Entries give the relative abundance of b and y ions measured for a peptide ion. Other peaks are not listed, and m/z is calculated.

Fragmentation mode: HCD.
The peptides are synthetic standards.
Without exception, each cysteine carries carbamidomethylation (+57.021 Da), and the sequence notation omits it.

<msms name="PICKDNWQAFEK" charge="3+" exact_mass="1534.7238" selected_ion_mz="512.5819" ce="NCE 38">
<mzs>147.113 211.144 276.155 307.652 371.175 423.224 457.713 494.261 521.742 557.261 583.285 614.297 622.320 663.301 728.340 808.399 922.442 1037.469 1165.564</mzs>
<intensities>100 43 48 4 22 51 10 59 5 4 10 13 21 14 12 12 9 21 8</intensities>
<ann>"y1" "b2" "y2" "b5^2" "b3" "y3" "b7^2" "y4" "b8^2" "b9^2" "y9^2" "b5" "y5" "y10^2" "b6" "y6" "y7" "y8" "y9"</ann>
</msms>

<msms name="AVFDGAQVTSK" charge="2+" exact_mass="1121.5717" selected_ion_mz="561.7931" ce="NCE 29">
<mzs>147.113 171.113 234.145 281.663 317.182 318.181 335.193 345.693 403.206 433.208 434.261 476.740 490.230 526.275 562.320 633.357 689.325 690.378 788.394 805.405 889.441 952.473 1051.542</mzs>
<intensities>5 88 14 1 2 7 34 1 1 3 19 27 2 2 17 9 1 66 3 65 1 100 1</intensities>
<ann>"y1" "b2" "y2" "y5^2" "y6^2" "b3" "y3" "y7^2" "y8^2" "b4" "y4" "y9^2" "b5" "y10^2" "y5" "y6" "b7" "y7" "b8" "y8" "b9" "y9" "y10"</ann>
</msms>

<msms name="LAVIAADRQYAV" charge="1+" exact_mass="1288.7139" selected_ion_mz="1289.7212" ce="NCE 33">
<mzs>185.128 284.197 397.281 468.318 636.346 654.382 751.373 810.483 822.410 893.448 1101.605 1172.642</mzs>
<intensities>12 31 15 9 100 6 8 38 7 8 7 13</intensities>
<ann>"b2" "b3" "b4" "b5" "y5" "b7" "y6" "b8" "y7" "y8" "b10" "b11"</ann>
</msms>